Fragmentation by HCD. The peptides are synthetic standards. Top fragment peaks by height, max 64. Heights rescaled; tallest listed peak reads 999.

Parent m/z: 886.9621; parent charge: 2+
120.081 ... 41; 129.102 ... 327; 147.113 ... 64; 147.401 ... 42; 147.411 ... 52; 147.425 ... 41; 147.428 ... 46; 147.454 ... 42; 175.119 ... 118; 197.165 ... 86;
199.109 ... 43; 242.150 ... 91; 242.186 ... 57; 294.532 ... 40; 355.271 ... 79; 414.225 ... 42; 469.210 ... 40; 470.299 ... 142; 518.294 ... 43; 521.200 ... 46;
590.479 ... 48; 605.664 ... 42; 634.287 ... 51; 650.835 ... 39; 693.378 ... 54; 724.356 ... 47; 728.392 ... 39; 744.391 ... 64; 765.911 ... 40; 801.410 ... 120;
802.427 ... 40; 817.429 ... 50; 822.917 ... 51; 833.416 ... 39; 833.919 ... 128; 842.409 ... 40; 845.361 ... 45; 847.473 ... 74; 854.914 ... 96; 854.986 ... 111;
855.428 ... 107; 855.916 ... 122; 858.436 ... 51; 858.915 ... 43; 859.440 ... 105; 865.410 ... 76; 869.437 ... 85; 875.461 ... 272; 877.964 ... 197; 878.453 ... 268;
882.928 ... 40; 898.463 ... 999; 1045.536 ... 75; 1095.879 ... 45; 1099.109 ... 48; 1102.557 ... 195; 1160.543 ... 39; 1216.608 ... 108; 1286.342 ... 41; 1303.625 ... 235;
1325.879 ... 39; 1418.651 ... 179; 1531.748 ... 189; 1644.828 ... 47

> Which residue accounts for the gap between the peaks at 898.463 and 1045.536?
Between the peaks lies a gap of 147.073, matching phenylalanine (F), for which the residue mass is 147.068.

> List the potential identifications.
1. KIIDSNGFPGPETLER, 99%

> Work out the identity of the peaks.
  175.119 y(1)
  518.294 y(4)
  744.391 y(6)
  801.410 y(7)
  898.463 y(8)
  1045.536 y(9)
  1102.557 y(10)
  1216.608 y(11)
  1303.625 y(12)
  1418.651 y(13)
  1531.748 y(14)
  1644.828 y(15)
  822.917 y(15)++
  242.186 b(2)
  355.271 b(3)
  470.299 b(4)
  728.392 b(7)
  875.461 b(8)
  858.436 b(8)-NH3
  847.473 a(8)
  877.964 prec-H2O++
  878.453 prec-NH3++
  120.081 Imm-F

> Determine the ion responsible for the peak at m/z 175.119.
At m/z 175.119 the ion is y(1), which denotes the last residue (R), charge 1+.

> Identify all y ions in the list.
y1, y4, y6, y7, y8, y9, y10, y11, y12, y13, y14 and y15.

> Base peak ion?
The identity of the m/z 898.463 peak is y(8): the last 8 residues (PGPETLER), charge 1+.